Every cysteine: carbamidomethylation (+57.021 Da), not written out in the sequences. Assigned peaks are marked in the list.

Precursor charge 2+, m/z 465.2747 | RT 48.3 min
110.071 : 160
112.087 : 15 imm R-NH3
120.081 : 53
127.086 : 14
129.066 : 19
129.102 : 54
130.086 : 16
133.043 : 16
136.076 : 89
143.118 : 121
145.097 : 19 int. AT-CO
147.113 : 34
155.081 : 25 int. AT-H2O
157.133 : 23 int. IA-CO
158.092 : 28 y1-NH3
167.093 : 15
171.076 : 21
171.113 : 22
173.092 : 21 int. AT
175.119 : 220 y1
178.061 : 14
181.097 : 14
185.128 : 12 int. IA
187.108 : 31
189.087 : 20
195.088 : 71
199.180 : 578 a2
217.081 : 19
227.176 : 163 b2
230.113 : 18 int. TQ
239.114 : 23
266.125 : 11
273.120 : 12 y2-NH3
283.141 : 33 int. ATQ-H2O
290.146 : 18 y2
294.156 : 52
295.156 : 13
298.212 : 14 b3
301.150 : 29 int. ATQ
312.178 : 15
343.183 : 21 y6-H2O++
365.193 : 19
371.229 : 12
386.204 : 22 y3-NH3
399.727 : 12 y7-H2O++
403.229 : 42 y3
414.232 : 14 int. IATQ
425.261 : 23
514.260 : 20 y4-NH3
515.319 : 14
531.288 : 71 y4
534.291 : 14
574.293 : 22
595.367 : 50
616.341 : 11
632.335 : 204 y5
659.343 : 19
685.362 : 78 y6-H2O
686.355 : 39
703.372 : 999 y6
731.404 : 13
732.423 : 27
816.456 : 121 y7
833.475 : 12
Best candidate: LIATQLDR (0.99)
Mods: none
Molecular formula: C40H72N12O13
Theoretical neutral mass: 928.5342 Da
Precursor mass error: +0.7 ppm
Bonds covered: 7 of 7
Neutral mass: 928.535 Da
Residues the ladder does not order: none

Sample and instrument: Proteolysis: trypsin. The fragmentation method was HCD, and the measurements were made on Orbitrap Exploris 480.